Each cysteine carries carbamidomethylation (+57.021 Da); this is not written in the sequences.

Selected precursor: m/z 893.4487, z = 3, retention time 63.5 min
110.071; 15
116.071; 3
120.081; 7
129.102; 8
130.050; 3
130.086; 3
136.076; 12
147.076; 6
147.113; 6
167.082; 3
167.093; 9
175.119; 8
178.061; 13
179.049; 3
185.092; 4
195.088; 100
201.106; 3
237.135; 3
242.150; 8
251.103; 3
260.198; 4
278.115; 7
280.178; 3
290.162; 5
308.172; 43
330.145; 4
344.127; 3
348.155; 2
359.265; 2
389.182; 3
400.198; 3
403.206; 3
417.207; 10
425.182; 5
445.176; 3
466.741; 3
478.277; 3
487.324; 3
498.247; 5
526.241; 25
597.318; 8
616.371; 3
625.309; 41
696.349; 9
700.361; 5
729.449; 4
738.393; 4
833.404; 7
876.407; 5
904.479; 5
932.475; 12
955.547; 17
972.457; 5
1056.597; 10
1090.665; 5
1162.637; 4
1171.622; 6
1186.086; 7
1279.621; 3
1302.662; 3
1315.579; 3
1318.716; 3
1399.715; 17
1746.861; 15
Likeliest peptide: GHIPGAYHVPSYPMDTPELEQVLK
Probability correct: 0.99
Chemical formula: C122H184N30O36S | Cleavages seen: 16 of 23 | Precursor neutral mass: 2677.324 Da
Annotation: 110.071 is imm H, 129.102 is y1-H2O, 130.086 is y1-NH3, 136.076 is imm Y, 147.113 is y1, 167.082 is int PS-H2O, 167.093 is a2, 185.092 is int PS, 195.088 is b2, 237.135 is int HV, 251.103 is int SY, 260.198 is y2, 280.178 is a3, 290.162 is b3-H2O, 308.172 is b3, 330.145 is int PSY-H2O, 344.127 is int PMD, 348.155 is int PSY, 359.265 is y3, 389.182 is int PGAY, 400.198 is int YHV, 417.207 is b8^2, 445.176 is int PMDT, 466.741 is b9^2, 478.277 is y8^2, 487.324 is y4, 526.241 is int PGAYH, 616.371 is y5, 625.309 is int PGAYHV, 696.349 is b7, 700.361 is y12^2, 729.449 is y6, 833.404 is b8, 904.479 is a9, 932.475 is b9, 955.547 is y8, 1056.597 is y9, 1171.622 is y10, 1186.086 is y21^2, 1279.621 is b12, 1302.662 is y11, 1399.715 is y12, 1746.861 is y15

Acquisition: Digest: trypsin. Note that the data were acquired on Orbitrap Exploris 480 with HCD fragmentation.